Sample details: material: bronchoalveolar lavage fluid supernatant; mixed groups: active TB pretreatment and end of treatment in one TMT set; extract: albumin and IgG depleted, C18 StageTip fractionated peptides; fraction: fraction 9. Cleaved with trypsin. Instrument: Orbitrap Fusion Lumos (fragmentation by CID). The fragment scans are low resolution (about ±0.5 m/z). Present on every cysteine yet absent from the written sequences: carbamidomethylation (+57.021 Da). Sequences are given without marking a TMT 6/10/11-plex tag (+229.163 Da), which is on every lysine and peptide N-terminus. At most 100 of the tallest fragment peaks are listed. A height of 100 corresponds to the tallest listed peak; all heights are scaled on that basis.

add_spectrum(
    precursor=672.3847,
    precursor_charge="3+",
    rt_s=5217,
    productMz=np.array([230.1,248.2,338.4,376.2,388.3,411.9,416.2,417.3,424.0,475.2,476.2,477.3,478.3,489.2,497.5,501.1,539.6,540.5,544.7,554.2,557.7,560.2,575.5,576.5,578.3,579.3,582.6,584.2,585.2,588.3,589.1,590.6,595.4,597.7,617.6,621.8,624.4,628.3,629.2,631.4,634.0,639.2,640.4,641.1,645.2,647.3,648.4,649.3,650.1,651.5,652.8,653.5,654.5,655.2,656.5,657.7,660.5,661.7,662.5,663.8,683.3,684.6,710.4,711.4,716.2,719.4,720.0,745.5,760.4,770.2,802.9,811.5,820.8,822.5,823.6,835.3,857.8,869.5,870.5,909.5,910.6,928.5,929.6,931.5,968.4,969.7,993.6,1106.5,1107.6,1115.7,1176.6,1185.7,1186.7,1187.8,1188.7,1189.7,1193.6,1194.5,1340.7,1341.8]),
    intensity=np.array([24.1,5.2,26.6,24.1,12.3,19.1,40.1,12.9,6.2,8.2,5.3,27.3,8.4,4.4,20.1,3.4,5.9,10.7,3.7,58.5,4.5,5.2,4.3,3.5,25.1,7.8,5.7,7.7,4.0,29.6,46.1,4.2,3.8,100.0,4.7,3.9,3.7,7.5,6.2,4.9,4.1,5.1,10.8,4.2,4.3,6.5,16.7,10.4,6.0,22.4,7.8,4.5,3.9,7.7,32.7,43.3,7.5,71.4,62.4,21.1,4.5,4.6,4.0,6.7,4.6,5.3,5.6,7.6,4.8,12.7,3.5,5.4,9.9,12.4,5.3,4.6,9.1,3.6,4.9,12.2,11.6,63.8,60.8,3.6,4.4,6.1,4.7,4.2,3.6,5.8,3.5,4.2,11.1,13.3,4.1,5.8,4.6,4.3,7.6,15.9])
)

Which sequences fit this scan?
ALERM[+15.9949]FLSFPTTK (very high, 99%)

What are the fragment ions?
{"597.7": "b8(2+)", "661.7": "b9-H2O(2+)", "554.2": "b7(2+)", "588.3": "b8-H2O(2+)", "477.3": "y2", "338.4": "y4(2+)", "578.3": "y3", "376.2": "y1", "497.5": "b6(2+)", "411.9": "y5(2+)", "770.2": "b11(2+)", "822.5": "y5", "909.5": "y6", "820.8": "b12(2+)", "857.8": "y12(2+)", "478.3": "y2 iso1", "579.3": "y3 iso1", "1340.7": "b9", "823.6": "y5 iso1", "719.4": "b10(2+)", "993.6": "b6", "1193.6": "b8", "1194.5": "b8 iso1", "1106.5": "b7", "1107.6": "b7 iso1"}